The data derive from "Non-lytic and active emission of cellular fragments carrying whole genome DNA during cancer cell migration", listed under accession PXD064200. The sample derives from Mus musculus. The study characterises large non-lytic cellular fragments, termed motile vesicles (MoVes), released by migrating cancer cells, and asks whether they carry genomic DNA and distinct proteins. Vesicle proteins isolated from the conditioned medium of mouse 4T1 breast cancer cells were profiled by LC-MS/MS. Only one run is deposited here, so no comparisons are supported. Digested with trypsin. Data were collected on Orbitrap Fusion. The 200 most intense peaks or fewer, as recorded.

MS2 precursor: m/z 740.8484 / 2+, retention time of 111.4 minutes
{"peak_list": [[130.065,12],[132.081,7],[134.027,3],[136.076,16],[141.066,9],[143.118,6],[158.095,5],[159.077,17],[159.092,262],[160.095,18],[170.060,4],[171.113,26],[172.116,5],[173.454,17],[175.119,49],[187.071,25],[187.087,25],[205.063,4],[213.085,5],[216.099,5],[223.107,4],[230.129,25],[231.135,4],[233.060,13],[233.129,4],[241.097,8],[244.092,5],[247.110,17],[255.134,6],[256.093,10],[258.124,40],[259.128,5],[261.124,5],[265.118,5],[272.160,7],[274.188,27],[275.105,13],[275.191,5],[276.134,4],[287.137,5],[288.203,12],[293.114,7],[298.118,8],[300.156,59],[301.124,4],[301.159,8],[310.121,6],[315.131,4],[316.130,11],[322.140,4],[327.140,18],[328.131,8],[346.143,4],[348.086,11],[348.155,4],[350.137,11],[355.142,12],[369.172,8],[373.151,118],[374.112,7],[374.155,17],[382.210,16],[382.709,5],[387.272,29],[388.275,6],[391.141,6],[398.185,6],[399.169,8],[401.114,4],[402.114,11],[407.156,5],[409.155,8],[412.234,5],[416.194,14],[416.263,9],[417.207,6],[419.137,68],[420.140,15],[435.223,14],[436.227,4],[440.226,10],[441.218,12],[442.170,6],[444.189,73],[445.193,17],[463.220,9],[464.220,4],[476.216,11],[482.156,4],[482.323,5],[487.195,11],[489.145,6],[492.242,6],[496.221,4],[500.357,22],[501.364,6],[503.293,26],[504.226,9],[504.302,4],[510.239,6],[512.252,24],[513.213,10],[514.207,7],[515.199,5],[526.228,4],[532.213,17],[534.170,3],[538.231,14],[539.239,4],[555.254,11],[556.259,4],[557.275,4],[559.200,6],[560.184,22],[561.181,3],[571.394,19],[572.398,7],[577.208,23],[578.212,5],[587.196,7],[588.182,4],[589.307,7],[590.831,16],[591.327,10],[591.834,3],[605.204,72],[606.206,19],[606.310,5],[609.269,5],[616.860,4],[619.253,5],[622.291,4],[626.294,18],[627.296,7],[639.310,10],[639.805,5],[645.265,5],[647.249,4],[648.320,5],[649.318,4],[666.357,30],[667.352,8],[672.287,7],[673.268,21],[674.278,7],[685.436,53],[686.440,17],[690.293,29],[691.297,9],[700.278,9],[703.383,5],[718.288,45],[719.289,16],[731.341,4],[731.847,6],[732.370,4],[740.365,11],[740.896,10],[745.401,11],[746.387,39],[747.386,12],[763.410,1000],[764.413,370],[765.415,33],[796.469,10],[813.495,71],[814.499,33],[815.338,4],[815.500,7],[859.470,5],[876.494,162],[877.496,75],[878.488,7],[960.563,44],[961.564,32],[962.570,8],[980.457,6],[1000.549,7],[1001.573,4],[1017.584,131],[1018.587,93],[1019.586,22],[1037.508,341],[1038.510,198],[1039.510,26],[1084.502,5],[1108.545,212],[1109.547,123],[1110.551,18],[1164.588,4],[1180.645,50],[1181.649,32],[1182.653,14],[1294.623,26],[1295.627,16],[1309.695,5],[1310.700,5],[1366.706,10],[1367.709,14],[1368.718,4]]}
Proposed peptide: GEWAC(cm)IPYSQLR
Confidence: secure, 99%
Measured neutral mass: 1479.682 Da
Order taken from the database: G1-E2
Matched peaks: 136.076 = immonium Y, 159.077 = a(2), 159.092 = immonium W, 160.095 = immonium W 13C, 175.119 = y(1), 187.071 = b(2), 205.063 = int AC(cm)-28, 216.099 = int SQ, 230.129 = int WA-28, 231.135 = int WA-28 13C, 233.060 = int AC(cm), 233.129 = int PY-28, 247.110 = int C(cm)I-28, 258.124 = int WA, 259.128 = int WA 13C, 261.124 = int PY, 275.105 = int C(cm)I, 288.203 = y(2), 298.118 = int EW-18, 316.130 = int EW, 346.143 = int AC(cm)I, 348.155 = int PYS, 355.142 = b(3)-18, 373.151 = b(3), 374.155 = b(3) 13C, 382.210 = y(6)(2+), 382.709 = y(6)(2+) 13C, 416.194 = a(4), 416.263 = y(3), 419.137 = int WAC(cm), 420.140 = int WAC(cm) 13C, 444.189 = b(4), 445.193 = b(4) 13C, 476.216 = int PYSQ, 492.242 = int YSQL, 503.293 = y(4), 577.208 = a(5), 578.212 = a(5) 13C, 587.196 = b(5)-18, 605.204 = b(5), 606.206 = b(5) 13C, 666.357 = y(5), 690.293 = a(6), 691.297 = a(6) 13C, 700.278 = b(6)-18, 718.288 = b(6), 719.289 = b(6) 13C, 731.847 = prec-18(2+), 745.401 = y(6)-18, 746.387 = y(6)-17, 747.386 = y(6)-17 13C, 763.410 = y(6), 764.413 = y(6) 13C, 765.415 = y(6) 13C2, 815.338 = b(7), 859.470 = y(7)-17, 876.494 = y(7), 877.496 = y(7) 13C, 1037.508 = y(8), 1038.510 = y(8) 13C, 1039.510 = y(8) 13C2, 1108.545 = y(9), 1109.547 = y(9) 13C, 1110.551 = y(9) 13C2, 1294.623 = y(10), 1295.627 = y(10) 13C
Probably mixed in: LGEYGFQNAILVR [z=2] - 171.113 = b(2), 274.188 = y(2), 300.156 = b(3), 387.272 = y(3), 463.220 = b(4), 500.357 = y(4), 571.394 = y(5), 685.436 = y(6), 813.495 = y(7), 960.563 = y(8), 1017.584 = y(9), 1180.645 = y(10), 1309.695 = y(11), 1366.706 = y(12)